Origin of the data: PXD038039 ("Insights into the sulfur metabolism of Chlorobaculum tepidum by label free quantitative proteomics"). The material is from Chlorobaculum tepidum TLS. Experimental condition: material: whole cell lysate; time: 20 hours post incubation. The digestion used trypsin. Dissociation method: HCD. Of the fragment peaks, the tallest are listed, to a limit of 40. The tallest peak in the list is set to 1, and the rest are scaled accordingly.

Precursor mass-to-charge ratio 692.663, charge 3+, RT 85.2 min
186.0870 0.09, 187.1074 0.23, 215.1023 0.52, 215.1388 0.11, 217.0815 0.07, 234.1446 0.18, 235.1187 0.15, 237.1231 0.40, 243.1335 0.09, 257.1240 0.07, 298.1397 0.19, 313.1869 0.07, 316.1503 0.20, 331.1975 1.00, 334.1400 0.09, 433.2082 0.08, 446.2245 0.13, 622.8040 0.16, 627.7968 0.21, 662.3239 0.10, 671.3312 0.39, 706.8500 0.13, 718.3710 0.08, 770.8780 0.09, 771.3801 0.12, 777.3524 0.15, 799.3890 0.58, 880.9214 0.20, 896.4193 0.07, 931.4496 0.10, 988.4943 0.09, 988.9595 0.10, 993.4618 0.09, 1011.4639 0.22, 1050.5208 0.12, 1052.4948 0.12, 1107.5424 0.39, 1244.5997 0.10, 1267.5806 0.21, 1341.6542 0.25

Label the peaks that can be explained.
y2+ +SK 234.1446, y3+ +P 331.1975, y4+ +D 446.2245, y7+ +SGK 718.3710, y11+ 1050.5208, y12+ +G 1107.5424, y13+ +H 1244.5997, y13++ 622.8040, y14+ +P 1341.6542, y14++ 671.3312, y15++ +A 706.8500, y17++ +GA 770.8780, y18++ +G 799.3890, y19++ +Y 880.9214, y20++ +T 931.4496, y21++ +D 988.9595, b2+ +VD 215.1023, b3+ +T 316.1503, y3-H2O+ 313.1869, y14-H2O++ 662.3239, b3-H2O+ 298.1397, a2+ 187.1074, int. GGA 186.0870, int. DT 217.0815, int. PH 235.1187, int. GGAA 257.1240, y17++ 13C 771.3801

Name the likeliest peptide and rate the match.
VDTYGGAAPHGGGAFSGKDPSK
Match confidence: confident, 99%
Could also be: none in contention

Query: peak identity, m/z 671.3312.
At m/z 671.3312: y14++, corresponding to the last 14 residues (PHGGGAFSGKDPSK), charge 2+.